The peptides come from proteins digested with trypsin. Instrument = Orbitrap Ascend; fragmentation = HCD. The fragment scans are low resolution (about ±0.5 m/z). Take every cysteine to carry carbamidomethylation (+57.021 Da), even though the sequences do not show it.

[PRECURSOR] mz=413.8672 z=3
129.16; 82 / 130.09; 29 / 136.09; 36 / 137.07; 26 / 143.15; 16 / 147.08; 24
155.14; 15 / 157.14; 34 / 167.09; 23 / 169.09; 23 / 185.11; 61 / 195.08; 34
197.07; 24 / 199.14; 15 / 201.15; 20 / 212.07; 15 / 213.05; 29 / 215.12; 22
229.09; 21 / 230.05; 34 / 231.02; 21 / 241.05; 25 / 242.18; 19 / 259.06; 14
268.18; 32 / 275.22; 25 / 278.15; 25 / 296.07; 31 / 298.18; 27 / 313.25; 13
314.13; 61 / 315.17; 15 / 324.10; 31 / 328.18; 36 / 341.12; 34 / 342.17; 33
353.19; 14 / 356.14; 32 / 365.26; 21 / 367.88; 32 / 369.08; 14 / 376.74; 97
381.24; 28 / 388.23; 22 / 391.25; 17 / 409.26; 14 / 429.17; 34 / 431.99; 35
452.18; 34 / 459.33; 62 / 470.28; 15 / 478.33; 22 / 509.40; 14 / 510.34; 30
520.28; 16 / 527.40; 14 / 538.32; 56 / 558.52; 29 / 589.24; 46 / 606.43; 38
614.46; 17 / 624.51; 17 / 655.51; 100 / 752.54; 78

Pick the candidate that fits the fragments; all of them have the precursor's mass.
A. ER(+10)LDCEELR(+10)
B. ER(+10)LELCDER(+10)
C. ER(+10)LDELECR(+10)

B

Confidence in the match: high, 99%
Peak assignments: 167.09 y1-H2O, 185.11 y1, 215.12 y3^2, 268.18 a2, 278.15 b2-H2O, 296.07 b2, 314.13 y2, 381.24 a3, 391.25 b3-H2O, 409.26 b3, 429.17 y3, 520.28 b4-H2O, 538.32 b4, 589.24 y4